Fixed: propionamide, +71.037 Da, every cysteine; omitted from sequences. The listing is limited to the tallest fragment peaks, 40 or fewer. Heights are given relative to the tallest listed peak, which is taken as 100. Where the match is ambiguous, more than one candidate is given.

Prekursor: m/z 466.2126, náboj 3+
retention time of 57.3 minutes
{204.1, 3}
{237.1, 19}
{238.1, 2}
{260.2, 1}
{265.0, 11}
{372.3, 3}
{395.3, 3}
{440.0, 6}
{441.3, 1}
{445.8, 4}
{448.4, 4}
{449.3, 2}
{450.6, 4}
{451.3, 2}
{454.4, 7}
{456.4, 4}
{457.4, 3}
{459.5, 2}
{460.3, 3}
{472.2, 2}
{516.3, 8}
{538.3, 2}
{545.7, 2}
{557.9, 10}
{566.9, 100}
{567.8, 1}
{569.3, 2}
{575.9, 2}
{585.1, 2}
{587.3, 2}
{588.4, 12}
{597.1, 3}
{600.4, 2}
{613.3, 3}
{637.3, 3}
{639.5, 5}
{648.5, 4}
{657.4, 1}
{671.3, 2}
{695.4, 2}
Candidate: TYTIEAMMHDGK 0.99
Modified residues: none
Calculated mass: 1395.6163 Da
Precursor mass error: -0.2 ppm
Intensity explained: 69%
Bond coverage: 7 of 11
Source protein: Proline--tRNA ligase 2 (proS2, Q18CD7)
Protein positions: 216-227
Measured neutral mass: 1395.616 Da
Order not shown by the fragments: I4-E5, A6-M7, H9-D10, G11-K12
Marked peaks: [(566.9, "y10++"), (237.1, "a2"), (588.4, "b10-H2O++"), (265.0, "b2"), (557.9, "y10-H2O++"), (516.3, "y9++"), (648.5, "y11++"), (456.4, "y4"), (204.1, "y2"), (395.3, "y7++"), (587.3, "y5")]

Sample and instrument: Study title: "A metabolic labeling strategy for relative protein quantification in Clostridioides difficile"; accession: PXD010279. Biological source: Clostridioides difficile 630. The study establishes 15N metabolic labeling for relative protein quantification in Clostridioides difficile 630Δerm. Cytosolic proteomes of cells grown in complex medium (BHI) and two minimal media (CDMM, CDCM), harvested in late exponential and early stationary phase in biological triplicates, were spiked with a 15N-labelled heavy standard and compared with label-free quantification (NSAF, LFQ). The sample: strain: 630Δerm; material: cells; extract: cytosolic protein fraction; medium: brain heart infusion (BHI) complex medium; time: late exponential phase; internal standard: 15N-labelled cells grown on 15N-CDCM. Protein digestion was performed with trypsin. Measured on LTQ Orbitrap Velos (CID). MS2 resolution: low (0.5 m/z tolerance).